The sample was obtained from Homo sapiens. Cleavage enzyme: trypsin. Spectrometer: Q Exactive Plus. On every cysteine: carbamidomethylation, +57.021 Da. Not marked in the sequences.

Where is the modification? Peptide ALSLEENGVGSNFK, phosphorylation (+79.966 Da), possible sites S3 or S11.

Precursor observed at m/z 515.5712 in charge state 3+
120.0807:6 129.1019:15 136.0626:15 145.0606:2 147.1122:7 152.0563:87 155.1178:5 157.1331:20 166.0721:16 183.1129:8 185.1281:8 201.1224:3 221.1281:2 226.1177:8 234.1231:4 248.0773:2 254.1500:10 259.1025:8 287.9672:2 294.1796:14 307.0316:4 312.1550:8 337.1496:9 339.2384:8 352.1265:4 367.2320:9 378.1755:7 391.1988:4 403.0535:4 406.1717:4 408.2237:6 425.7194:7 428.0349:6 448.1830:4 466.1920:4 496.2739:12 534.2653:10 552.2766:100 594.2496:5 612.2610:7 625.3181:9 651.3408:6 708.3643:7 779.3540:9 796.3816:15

Answer: S3 (ALS(ph)LEENGVGSNFK). Placement on S3 fits y5 at 552.2766, y6 at 651.3408 and y7 at 708.3643; placement on S11 does not.

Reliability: 99%
Annotated peaks: 120.0807 = imm F, 129.1019 = y1-H2O, 145.0606 = GS internal, 147.1122 = y1, 157.1331 = a2, 185.1281 = b2, 254.1500 = b3-H3PO4, 259.1025 = GSN internal, 294.1796 = y2, 352.1265 = b3, 367.2320 = b4-H3PO4, 391.1988 = y3-NH3, 406.1717 = GSNF internal, 408.2237 = y3, 496.2739 = b5-H3PO4, 534.2653 = y5-H2O, 552.2766 = y5, 594.2496 = b5, 625.3181 = b6-H3PO4, 651.3408 = y6, 708.3643 = y7, 796.3816 = b8-H3PO4